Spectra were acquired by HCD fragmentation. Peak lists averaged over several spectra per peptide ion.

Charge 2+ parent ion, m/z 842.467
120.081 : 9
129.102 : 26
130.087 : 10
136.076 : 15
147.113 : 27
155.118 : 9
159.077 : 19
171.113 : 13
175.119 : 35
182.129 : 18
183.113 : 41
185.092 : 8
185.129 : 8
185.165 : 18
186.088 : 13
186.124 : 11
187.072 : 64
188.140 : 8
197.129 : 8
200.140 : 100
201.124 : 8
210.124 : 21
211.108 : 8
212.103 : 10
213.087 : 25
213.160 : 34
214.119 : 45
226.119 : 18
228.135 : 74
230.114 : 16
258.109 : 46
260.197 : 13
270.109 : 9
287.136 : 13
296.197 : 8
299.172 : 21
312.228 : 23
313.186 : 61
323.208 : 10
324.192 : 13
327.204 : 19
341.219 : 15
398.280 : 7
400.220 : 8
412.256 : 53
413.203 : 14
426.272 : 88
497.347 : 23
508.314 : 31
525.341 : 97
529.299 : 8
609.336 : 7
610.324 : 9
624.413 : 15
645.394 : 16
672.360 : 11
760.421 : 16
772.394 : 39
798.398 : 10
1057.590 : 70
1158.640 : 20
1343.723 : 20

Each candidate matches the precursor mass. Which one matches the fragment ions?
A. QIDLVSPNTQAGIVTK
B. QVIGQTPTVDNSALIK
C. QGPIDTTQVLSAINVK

Option: B; peptide: QVIGQTPTVDNSALIK. How many b and y ions match? 1 for A, 11 for B and 2 for C.

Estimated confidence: 0.99
Fragment ions:
  147.113 y1
  260.197 y2
  645.394 y6
  760.421 y7
  1057.590 y10
  529.299 y10(2+)
  1158.640 y11
  1343.723 y13
  672.360 y13(2+)
  228.135 b2
  341.219 b3
  129.102 y1-H2O
  130.087 y1-NH3
  210.124 b2-H2O
  211.108 b2-NH3
  323.208 b3-H2O
  324.192 b3-NH3
  609.336 b6-H2O
  610.324 b6-NH3
  200.140 a2
  287.136 internal GQT
  299.172 internal IGQ
  400.220 internal IGQT
  413.203 internal PTVD